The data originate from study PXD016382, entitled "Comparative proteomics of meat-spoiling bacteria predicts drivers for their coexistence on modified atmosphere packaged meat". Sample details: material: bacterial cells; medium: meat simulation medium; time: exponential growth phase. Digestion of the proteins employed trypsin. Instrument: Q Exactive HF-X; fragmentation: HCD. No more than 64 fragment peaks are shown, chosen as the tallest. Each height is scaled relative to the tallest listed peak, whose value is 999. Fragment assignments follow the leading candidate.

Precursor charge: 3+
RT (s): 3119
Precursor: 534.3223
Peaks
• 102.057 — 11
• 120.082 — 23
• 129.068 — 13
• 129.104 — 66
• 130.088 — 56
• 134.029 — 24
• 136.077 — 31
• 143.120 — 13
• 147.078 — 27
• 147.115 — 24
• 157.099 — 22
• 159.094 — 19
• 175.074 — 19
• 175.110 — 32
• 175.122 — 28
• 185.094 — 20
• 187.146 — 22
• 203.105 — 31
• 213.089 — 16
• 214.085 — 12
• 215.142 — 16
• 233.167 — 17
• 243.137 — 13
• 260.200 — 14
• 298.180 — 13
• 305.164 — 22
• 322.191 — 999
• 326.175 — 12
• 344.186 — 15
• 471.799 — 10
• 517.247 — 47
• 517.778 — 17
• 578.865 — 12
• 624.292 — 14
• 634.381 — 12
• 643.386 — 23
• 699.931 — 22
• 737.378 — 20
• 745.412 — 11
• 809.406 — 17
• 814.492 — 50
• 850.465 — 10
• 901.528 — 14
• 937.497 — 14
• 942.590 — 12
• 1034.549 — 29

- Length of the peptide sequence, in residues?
  Length: 14 residues.

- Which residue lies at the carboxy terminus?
  Residue: lysine (K).

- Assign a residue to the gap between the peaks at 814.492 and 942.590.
  The two peaks differ by 128.098; this matches lysine (K), residue mass 128.095.

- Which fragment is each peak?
  y1 at 147.115, y2 at 260.200, y7 at 814.492, y8 at 942.590, y8++ at 471.799, y10++ at 578.865, y11++ at 643.386, y12++ at 699.931, b2 at 203.105, y1-H2O at 129.104, y1-NH3 at 130.088, y11-H2O++ at 634.381, b2-H2O at 185.094, b3-H2O at 298.180, a2 at 175.110, Imm-E at 102.057, Imm-W at 159.094

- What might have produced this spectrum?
  TTIETIKPSIAWIK
Assignment confidence: confident

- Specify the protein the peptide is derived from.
  Serine/threonine-protein phosphatase (KII88_03870, A0AB35FZ90, Leuconostoc gelidum), residues 62 to 75 (shared; other genes: 1).